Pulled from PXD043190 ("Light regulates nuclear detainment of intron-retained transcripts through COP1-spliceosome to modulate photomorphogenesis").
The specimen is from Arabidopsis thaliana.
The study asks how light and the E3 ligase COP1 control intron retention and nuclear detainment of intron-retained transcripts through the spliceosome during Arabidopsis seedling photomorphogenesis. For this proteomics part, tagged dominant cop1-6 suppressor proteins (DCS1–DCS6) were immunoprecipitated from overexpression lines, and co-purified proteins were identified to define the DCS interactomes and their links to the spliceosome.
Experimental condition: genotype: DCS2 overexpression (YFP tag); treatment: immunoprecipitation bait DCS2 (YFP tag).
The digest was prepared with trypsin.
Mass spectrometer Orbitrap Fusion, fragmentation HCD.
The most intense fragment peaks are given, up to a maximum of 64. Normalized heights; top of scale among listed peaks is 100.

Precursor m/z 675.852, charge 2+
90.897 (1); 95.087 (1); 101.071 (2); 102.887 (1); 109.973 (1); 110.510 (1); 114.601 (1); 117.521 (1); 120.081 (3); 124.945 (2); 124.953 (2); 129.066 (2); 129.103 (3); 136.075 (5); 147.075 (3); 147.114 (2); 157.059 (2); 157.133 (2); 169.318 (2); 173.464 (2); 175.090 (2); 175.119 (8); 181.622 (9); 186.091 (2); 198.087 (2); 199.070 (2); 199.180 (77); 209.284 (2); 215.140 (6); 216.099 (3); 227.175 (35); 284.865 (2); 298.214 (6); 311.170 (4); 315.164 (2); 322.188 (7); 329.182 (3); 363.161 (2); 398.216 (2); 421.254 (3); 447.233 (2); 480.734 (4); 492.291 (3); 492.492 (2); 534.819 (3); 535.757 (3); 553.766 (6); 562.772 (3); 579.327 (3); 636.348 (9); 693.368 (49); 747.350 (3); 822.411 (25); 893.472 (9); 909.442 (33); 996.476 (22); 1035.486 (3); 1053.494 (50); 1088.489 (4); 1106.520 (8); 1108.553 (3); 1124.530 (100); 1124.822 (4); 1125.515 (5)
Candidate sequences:
1. LIAGSSEGGSAVFR: 99%
Backbone bonds with an ion: 12 of 13; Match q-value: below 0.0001; Observed mass: 1349.689 Da; Order not shown by the fragments: none
Peak labels: 101.07: internal AG-CO | 120.08: Imm-F | 129.07: internal AG | 175.12: y1 | 198.09: internal AGS-H2O | 199.18: a2 | 216.10: internal AGS | 227.18: b2 | 298.21: b3 | 315.16: internal GSAV | 322.19: y2 | 329.18: internal IAGS | 421.25: y3 | 492.29: y4 | 553.77: y12-H2O^2 | 562.77: y12^2 | 579.33: y5 | 636.35: y6 | 693.37: y7 | 822.41: y8 | 909.44: y9 | 996.48: y10 | 1035.49: y11-H2O | 1053.49: y11 | 1106.52: y12-H2O | 1124.53: y12